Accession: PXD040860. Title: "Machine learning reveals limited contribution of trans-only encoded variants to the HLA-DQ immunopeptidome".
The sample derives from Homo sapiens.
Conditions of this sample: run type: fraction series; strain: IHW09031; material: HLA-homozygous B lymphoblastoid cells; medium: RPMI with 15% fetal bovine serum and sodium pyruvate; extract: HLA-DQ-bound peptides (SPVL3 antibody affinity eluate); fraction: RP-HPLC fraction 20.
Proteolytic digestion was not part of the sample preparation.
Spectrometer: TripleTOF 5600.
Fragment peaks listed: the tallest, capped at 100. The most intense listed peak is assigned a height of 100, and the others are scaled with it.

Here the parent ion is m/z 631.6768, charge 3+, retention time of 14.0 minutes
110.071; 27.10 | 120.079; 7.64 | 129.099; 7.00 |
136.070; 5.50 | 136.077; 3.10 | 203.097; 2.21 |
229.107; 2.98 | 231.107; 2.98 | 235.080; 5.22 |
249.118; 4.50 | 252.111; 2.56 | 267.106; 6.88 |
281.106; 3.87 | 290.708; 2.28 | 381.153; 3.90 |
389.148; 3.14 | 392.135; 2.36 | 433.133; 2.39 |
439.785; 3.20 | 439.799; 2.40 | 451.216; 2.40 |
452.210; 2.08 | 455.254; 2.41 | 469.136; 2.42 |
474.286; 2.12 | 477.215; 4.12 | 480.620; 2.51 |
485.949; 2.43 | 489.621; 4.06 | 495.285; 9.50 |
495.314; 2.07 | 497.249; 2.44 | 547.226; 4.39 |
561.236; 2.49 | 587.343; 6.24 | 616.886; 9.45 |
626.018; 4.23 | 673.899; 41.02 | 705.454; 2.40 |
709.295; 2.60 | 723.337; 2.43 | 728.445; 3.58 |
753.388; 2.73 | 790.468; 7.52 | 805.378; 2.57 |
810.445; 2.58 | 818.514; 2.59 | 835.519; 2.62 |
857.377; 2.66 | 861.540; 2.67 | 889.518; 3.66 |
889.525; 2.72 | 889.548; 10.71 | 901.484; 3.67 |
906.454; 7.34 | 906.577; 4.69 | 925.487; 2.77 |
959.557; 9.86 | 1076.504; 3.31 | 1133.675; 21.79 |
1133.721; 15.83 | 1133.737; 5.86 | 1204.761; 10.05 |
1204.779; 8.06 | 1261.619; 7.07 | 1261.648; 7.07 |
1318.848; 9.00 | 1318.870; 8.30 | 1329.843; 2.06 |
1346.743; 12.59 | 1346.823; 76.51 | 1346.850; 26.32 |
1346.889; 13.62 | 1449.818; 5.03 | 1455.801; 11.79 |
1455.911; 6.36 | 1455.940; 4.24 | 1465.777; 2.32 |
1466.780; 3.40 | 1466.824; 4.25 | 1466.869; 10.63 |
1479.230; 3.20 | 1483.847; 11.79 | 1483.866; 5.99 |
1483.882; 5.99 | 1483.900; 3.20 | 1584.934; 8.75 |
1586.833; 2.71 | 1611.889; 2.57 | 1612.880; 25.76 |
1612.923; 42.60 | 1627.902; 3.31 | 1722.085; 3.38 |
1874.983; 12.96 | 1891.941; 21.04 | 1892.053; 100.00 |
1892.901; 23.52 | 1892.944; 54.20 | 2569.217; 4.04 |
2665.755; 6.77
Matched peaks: 281.106 -> y2, 547.226 -> y4, 835.519 -> b7, 906.577 -> b8, 1133.675 -> b10, 616.886 -> b11^2, 1346.823 -> b12, 673.899 -> b12^2, 1483.866 -> b13, 1612.923 -> b14, 392.135 -> y3-H2O, 818.514 -> b7-NH3, 889.548 -> b8-NH3, 1466.824 -> b13-NH3, 1584.934 -> a14, 626.018 -> p-NH3^3, 381.153 -> int NHE, 110.071 -> imm(H), 120.079 -> imm(F)
Sequence: VPRRVINAINVNHEFD (0.90)
Calculated mass: 1892.0017 Da
Precursor mass error: +3.6 ppm
Share of listed intensity explained: 31%
Protein match: Beta-1,4-mannosyl-glycoprotein 4-beta-N-acetylglucosaminyltransferase (MGAT3, Q09327)
Protein's organism: Homo sapiens